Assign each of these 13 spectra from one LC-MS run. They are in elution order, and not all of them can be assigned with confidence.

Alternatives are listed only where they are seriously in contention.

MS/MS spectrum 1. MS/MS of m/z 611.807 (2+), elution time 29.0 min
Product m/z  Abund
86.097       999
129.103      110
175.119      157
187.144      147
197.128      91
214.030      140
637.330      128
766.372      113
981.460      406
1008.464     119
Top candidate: AGLSQEEVAYR (fairly confident, 90%)
Fragment matches: 175.119 (y1 +R); 637.330 (y5); 766.372 (y6 +E); 981.460 (y8 +SQ); 86.097 (imm. L/I)

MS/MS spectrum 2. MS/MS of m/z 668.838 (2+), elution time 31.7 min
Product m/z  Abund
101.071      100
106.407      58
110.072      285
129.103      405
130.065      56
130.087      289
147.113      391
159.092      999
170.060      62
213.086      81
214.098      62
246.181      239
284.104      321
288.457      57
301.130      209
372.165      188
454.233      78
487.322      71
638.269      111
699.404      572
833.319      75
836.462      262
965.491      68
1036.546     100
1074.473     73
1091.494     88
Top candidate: WNAEHPDIQVK (confident, 99%)
Fragment matches: 147.113 (y1 +K); 246.181 (y2 +V); 487.322 (y4 +IQ); 699.404 (y6 +PD); 836.462 (y7 +H); 1036.546 (y9 +AE); 301.130 (b2 +WN); 372.165 (b3 +A); 638.269 (b5 +EH); 1091.494 (b9); 129.103 (y1-H2O); 130.087 (y1-NH3); 284.104 (b2-NH3); 833.319 (b7-NH3); 1074.473 (b9-NH3); 213.086 (int PD); 454.233 (int PDIQ); 101.071 (imm. Q); 110.072 (imm. H); 159.092 (imm. W)

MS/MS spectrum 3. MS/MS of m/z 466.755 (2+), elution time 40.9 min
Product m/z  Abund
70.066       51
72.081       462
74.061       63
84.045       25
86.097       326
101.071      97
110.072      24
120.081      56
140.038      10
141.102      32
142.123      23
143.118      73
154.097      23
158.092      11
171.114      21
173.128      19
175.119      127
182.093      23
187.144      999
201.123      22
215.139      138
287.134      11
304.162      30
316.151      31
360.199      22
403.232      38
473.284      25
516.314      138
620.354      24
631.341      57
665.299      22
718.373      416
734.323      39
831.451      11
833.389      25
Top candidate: TLSDLVER (confident, 99%)
Protein match: DNA polymerase I (polA, A0A4Y4B5C0)
Fragment matches: 175.119 (y1 +R); 304.162 (y2 +E); 403.232 (y3 +V); 516.314 (y4 +L); 631.341 (y5 +D); 718.373 (y6 +S); 831.451 (y7 +L); 215.139 (b2 +TL); 158.092 (y1-NH3); 287.134 (y2-NH3); 74.061 (a1); 187.144 (a2); 173.128 (int LS-CO); 201.123 (int LS); 316.151 (int LSD); 72.081 (imm. V); 84.045 (imm. E-H2O); 86.097 (imm. L/I)

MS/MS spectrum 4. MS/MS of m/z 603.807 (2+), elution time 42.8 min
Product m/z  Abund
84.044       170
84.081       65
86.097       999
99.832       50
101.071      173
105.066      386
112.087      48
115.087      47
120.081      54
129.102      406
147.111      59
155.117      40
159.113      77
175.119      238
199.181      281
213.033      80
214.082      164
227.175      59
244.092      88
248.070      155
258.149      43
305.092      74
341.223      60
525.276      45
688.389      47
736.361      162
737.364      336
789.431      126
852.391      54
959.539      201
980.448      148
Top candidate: SC(cam)GLTVEIEAK (confident, 99%)
Protein match: Transcriptional repressor (NMQ05_17365, A0ACD4B642)
Fragment matches: 147.111 (y1 +K); 688.389 (y6); 789.431 (y7 +T); 959.539 (y9 +GL); 248.070 (b2 +SC(cam)); 305.092 (b3 +G); 129.102 (y1-H2O); 84.044 (imm. E-H2O); 84.081 (imm. K-NH3); 86.097 (imm. L/I)

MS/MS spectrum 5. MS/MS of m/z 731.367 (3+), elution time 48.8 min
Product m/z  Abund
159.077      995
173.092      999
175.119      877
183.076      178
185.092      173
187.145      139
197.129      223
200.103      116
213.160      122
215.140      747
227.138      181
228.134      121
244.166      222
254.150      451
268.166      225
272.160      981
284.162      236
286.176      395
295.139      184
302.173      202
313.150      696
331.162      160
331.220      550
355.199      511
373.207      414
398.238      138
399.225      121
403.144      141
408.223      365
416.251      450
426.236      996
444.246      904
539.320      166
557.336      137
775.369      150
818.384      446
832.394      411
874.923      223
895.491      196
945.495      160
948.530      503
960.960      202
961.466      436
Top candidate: TGITAITADDEAALGGTSSERR (fairly confident, 90%)
Fragment matches: 175.119 (y1 +R); 331.220 (y2 +R); 818.384 (y16++); 874.923 (y17++ +I); 960.960 (y19++ +TA); 159.077 (b2 +TG); 272.160 (b3 +I); 373.207 (b4 +T); 444.246 (b5 +A); 775.369 (y7-NH3); 832.394 (y8-NH3); 254.150 (b3-H2O); 355.199 (b4-H2O); 426.236 (b5-H2O); 539.320 (b6-H2O); 244.166 (a3); 416.251 (a5); 173.092 (int TA); 187.145 (int IT-CO); 197.129 (int IT-H2O); 215.140 (int IT); 228.134 (int LGG); 268.166 (int ITA-H2O); 286.176 (int ITA); 403.144 (int TADD); 961.466 (y19++ iso1)

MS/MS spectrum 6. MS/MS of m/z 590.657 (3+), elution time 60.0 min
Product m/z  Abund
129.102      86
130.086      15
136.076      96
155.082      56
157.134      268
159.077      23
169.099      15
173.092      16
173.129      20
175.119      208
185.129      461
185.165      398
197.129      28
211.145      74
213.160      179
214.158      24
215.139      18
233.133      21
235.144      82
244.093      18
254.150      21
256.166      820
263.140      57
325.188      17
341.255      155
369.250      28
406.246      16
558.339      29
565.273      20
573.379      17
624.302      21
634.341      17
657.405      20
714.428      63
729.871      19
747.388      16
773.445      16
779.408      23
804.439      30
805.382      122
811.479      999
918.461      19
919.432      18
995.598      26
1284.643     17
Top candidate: LVVGMPERDAEVSVLR (fairly confident, 90%)
Fragment matches: 175.119 (y1 +R); 573.379 (y5); 773.445 (y7 +AE); 729.871 (y13++); 779.408 (y14++ +V); 213.160 (b2 +LV); 369.250 (b4 +VG); 185.165 (a2); 341.255 (a4)

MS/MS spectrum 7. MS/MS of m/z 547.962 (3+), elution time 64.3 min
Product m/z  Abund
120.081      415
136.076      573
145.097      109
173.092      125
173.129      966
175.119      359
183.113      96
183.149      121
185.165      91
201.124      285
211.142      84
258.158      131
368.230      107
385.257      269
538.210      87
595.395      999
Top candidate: TVTTEADETVPLPLR (fairly confident, 90%)
Fragment matches: 175.119 (y1 +R); 385.257 (y3 +PL); 595.395 (y5 +PL); 201.124 (b2 +TV); 368.230 (y3-NH3); 183.113 (b2-H2O); 173.129 (a2); 183.149 (int PL-CO); 211.142 (int PL)

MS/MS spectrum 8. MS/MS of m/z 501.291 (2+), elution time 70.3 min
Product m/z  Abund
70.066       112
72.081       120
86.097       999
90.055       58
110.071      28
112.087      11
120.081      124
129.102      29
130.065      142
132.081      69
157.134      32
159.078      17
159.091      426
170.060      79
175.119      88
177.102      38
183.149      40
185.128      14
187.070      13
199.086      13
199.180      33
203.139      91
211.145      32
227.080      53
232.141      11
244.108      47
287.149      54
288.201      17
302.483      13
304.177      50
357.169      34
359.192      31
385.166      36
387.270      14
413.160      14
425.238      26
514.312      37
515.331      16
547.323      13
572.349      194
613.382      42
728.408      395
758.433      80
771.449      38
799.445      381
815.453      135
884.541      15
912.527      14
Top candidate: FRPLVDALA (fairly confident, 95%)
Fragment matches: 90.055 (y1 +A); 203.139 (y2 +L); 304.177 (b2 +FR); 514.312 (b4 +PL); 613.382 (b5 +V); 728.408 (b6 +D); 799.445 (b7 +A); 912.527 (b8 +L); 185.128 (y2-H2O); 287.149 (b2-NH3); 771.449 (a7); 884.541 (a8); 159.078 (int DA-CO); 183.149 (int PL-CO); 187.070 (int DA); 211.145 (int PL); 425.238 (int PLVD); 70.066 (imm. P); 72.081 (imm. V); 86.097 (imm. L/I); 112.087 (imm. R-NH3); 120.081 (imm. F)
Probable second peptide in the scan: WGWGQVIR (2+), giving 175.119 (y1); 244.108 (b2); 288.201 (y2); 387.270 (y3); 515.331 (y4); 572.349 (y5); 758.433 (y6); 815.453 (y7)

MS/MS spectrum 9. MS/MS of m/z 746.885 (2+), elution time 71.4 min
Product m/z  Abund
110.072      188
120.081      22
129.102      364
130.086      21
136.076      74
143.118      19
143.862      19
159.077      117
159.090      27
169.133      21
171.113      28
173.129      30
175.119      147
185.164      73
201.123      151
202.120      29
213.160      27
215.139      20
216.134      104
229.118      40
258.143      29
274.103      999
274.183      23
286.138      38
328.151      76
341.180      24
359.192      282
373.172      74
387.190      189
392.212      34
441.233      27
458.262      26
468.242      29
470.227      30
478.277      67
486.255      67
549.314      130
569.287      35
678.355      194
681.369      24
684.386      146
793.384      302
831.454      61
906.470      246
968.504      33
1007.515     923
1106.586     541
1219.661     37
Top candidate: TGDIVTIDEAGFVR (confident, 99%)
Fragment matches: 175.119 (y1 +R); 478.277 (y4 +GFV); 549.314 (y5 +A); 678.355 (y6 +E); 793.384 (y7 +D); 906.470 (y8 +I); 1007.515 (y9 +T); 1106.586 (y10 +V); 1219.661 (y11 +I); 159.077 (b2 +TG); 274.103 (b3 +D); 387.190 (b4 +I); 486.255 (b5 +V); 468.242 (b5-H2O); 569.287 (b6-H2O); 359.192 (a4); 458.262 (a5); 173.129 (int VT-CO); 185.164 (int IV-CO); 201.123 (int VT); 213.160 (int IV); 215.139 (int TI); 229.118 (int DI); 286.138 (int GDI); 120.081 (imm. F)

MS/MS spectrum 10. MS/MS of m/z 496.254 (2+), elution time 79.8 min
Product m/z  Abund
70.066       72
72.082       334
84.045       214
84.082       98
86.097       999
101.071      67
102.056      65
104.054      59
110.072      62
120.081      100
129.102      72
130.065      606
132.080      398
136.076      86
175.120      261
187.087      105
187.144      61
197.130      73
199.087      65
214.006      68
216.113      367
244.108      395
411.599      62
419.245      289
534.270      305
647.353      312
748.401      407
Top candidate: GWTLDLMR (confident, 99%)
Fragment matches: 175.120 (y1 +R); 419.245 (y3 +LM); 534.270 (y4 +D); 647.353 (y5 +L); 748.401 (y6 +T); 244.108 (b2 +GW); 216.113 (a2); 86.097 (imm. L/I); 104.054 (imm. M)

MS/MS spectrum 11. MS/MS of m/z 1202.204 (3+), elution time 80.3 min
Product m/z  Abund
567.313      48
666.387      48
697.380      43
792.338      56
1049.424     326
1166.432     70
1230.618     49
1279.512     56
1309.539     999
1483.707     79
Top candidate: SLLGNVVTSQPC(cam)GTC(cam)EGYGTTIPYPC(cam)GTC(cam)GGQGR (tentative, 60%); other (tentative, 40%)
Fragment matches: 792.338 (y8); 1049.424 (y10 +PC(cam)); 1309.539 (y12 +PY); 567.313 (b6-NH3); 666.387 (b7-NH3)

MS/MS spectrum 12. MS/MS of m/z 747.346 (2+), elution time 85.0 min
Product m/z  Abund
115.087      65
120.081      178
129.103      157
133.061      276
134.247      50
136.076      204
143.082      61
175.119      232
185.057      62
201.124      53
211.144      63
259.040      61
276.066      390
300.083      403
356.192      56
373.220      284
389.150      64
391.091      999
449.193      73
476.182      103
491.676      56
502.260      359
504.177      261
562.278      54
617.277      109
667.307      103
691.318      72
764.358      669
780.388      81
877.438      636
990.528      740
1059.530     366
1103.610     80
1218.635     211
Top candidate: DC(cam)DILIFDEPTR (fairly confident, 90%)
Protein match: Sugar ABC transporter ATP-binding protein (NMQ05_16050, A0ACD4B5C2)
Fragment matches: 175.119 (y1 +R); 373.220 (y3 +PT); 502.260 (y4 +E); 764.358 (y6 +FD); 877.438 (y7 +I); 990.528 (y8 +L); 1103.610 (y9 +I); 1218.635 (y10 +D); 276.066 (b2 +DC(cam)); 391.091 (b3 +D); 504.177 (b4 +I); 356.192 (y3-NH3); 476.182 (a4); 389.150 (int C(cam)DI); 120.081 (imm. F)
Probable second peptide in the scan: EHLSEALESLAPTAVELGC(cam)GR (3+), giving 449.193 (y4); 562.278 (y5); 667.307 (b6); 691.318 (y6); 780.388 (b7); 1059.530 (y10)

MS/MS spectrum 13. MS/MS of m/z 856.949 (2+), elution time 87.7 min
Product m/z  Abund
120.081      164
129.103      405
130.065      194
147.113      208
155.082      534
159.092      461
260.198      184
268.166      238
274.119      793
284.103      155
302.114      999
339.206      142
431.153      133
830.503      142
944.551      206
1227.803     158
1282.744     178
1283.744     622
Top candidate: DWEPGLANGEALVTIK (fairly confident, 90%)
Fragment matches: 147.113 (y1 +K); 260.198 (y2 +I); 830.503 (y8); 944.551 (y9 +N); 1282.744 (y13); 302.114 (b2 +DW); 431.153 (b3 +E); 129.103 (y1-H2O); 284.103 (b2-H2O); 274.119 (a2); 155.082 (int PG); 268.166 (int PGL); 339.206 (int PGLA); 159.092 (imm. W)

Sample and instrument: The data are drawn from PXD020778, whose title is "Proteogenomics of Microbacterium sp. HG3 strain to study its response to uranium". The sample was obtained from Microbacterium sp. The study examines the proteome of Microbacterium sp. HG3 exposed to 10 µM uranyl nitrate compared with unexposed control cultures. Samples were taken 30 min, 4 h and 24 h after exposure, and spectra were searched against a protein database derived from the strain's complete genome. The sample: strain: HG3. The proteins underwent trypsin digestion. MS/MS acquired on Q Exactive HF.